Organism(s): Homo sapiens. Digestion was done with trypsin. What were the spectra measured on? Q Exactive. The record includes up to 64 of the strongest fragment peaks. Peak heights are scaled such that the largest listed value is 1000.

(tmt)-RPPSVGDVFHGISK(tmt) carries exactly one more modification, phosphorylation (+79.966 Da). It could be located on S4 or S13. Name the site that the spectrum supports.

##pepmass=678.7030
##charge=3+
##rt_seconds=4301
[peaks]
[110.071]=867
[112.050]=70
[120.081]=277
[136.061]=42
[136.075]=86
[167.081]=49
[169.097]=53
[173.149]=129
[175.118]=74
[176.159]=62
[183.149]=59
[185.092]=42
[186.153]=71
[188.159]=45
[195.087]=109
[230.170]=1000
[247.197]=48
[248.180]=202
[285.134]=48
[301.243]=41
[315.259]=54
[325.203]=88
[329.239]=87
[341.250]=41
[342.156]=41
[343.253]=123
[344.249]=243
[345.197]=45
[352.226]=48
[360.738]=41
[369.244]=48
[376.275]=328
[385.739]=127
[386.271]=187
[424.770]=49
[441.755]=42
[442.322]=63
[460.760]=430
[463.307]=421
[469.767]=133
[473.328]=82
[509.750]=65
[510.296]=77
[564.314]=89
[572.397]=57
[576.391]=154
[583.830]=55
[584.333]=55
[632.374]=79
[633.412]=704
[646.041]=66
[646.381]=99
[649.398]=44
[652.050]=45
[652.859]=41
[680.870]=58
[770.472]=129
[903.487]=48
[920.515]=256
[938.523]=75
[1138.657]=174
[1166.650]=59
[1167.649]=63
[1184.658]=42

When tested against y2 at 463.307, y3 at 576.391 and y4 at 633.412, the placement at S4 holds and the placement at S13 does not. Assigned site S4: (tmt)-RPPS(ph)VGDVFHGISK(tmt).

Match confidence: 0.99
Fragment annotation: 110.071 [immonium H]; 120.081 [immonium F]; 195.087 [int(HG)]; 230.170 [tag ion]; 285.134 [int(FH)]; 325.203 [b4-H3PO4^2]; 342.156 [int(FHG)]; 376.275 [y1]; 385.739 [y5^2]; 386.271 [b1]; 460.760 [b7-H3PO4^2]; 463.307 [y2]; 509.750 [b7^2]; 510.296 [b8-H3PO4^2]; 576.391 [y3]; 583.830 [b9-H3PO4^2]; 584.333 [b9-H3PO4^2+i]; 633.412 [y4]; 646.041 [prec-H3PO4^3]; 646.381 [prec-H3PO4^3+i]; 649.398 [b4-H3PO4]; 680.870 [b11-H3PO4^2]; 770.472 [y5]; 920.515 [b7-H3PO4]; 1166.650 [b9-H3PO4]; 1167.649 [b9-H3PO4+i]